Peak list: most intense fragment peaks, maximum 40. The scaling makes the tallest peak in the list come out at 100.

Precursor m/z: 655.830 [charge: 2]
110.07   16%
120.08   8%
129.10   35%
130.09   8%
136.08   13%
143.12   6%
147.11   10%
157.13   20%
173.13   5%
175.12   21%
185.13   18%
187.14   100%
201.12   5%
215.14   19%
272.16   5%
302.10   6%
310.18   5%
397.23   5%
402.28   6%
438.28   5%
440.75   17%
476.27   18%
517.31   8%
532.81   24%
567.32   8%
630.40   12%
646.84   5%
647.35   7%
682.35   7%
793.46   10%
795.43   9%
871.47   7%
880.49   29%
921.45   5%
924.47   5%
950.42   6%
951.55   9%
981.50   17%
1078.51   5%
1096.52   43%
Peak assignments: y1-H2O 129.10, y1-NH3 130.09, immonium Y 136.08, y1 147.11, a2 187.14, b2 215.14, int. DGE 302.10, y2 310.18, y3 438.28, y4 567.32, y5 682.35, y6 795.43, y7 924.47, y8 981.50, y9-H2O 1078.51, y9 1096.52
Proposed sequence: TLDGELDEKYK
Posterior probability: 0.99
Modified residues: none
Elemental formula: C57H91N13O22
Theoretical neutral mass: 1309.6402 Da
Explained intensity: 52%
Cleavages seen: 9 of 10
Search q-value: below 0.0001
Species: Homo sapiens
Order taken from the database: T1-L2

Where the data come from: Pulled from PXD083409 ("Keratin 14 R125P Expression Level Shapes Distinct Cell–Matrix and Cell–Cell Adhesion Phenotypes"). Sample origin: Homo sapiens. Sample conditions: material: integrin adhesion complexes from keratinocytes; time: 72 h culture; extract: DTBP-crosslinked integrin adhesion complex isolation, in-gel trypsin digestion. Digestion enzyme: trypsin. Instrument used: Q Exactive HF.